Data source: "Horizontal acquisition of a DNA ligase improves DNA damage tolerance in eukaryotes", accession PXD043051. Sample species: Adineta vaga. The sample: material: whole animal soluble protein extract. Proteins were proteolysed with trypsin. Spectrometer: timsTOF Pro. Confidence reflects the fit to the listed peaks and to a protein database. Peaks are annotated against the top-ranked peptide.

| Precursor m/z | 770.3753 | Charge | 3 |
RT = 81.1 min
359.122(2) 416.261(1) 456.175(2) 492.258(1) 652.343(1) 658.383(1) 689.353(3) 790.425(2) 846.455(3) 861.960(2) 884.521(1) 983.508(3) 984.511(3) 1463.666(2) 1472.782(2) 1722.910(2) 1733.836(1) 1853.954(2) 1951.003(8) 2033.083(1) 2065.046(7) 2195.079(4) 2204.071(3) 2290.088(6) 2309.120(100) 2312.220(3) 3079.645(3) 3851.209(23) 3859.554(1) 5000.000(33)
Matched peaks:
359.12 → b3+
416.26 → y3+
456.18 → b4+
492.26 → y8++
658.38 → y5+
846.46 → y7+
861.96 → y14++
983.51 → y8+
984.51 → y8+ M+1
1463.67 → b12+
1472.78 → y12+
1722.91 → y14+
1853.95 → y15+
1951.00 → y16+
2065.05 → y17+
2309.12 → parent+
Match: DENPMHIYLNVHGMLEQLR 0.99
Modifications: none
Molecular formula: C100H157N29O30S2
Theoretical neutral mass: 2308.1093 Da
Error: -2.2 ppm
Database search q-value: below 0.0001
Residues whose order the peaks leave open: D1-E2, H6-I7, Y8-V11, G13-M14, L15-E16, Q17-R19